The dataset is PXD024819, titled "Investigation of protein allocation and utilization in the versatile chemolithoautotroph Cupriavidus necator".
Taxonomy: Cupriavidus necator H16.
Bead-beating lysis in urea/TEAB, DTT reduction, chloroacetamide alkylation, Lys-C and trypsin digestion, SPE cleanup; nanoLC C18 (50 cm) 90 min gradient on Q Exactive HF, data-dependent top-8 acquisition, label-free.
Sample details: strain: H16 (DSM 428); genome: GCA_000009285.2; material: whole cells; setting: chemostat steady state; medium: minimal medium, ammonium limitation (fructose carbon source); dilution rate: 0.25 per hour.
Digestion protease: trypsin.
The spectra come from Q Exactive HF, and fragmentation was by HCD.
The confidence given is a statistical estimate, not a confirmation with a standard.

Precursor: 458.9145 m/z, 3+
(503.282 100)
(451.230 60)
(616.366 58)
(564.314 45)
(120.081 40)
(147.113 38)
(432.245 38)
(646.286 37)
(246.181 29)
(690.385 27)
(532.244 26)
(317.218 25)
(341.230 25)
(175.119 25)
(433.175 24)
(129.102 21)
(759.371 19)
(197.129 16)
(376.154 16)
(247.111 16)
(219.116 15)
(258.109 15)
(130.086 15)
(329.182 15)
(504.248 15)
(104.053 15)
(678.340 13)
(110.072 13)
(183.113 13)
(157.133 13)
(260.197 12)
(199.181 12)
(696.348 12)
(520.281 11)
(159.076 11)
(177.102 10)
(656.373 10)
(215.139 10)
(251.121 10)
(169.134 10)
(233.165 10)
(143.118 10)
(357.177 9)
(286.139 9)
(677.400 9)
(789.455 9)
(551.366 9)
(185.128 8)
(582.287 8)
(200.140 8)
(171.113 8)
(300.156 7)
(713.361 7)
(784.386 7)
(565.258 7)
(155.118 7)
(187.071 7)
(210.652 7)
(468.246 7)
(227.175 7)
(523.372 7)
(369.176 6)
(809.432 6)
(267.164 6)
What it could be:
1) EIASGQVGIEMLK (very likely, 90%)
Modifications: none
Calculated mass: 1373.7225 Da
Share of listed intensity explained: 14%
Protein: DNA-directed RNA polymerase subunit omega (rpoZ, Q0KD22)
Residues: 51-63
Neutral mass: 1373.722 Da
Order taken from the database: E1-Q6, G8-I9, E10-M11
Fragment annotation: 147.11 y1, 260.20 y2, 520.28 y4, 690.39 y6, 789.46 y7, 129.10 y1-H2O, 130.09 y1-NH3, 215.14 a2, 104.05 imm. M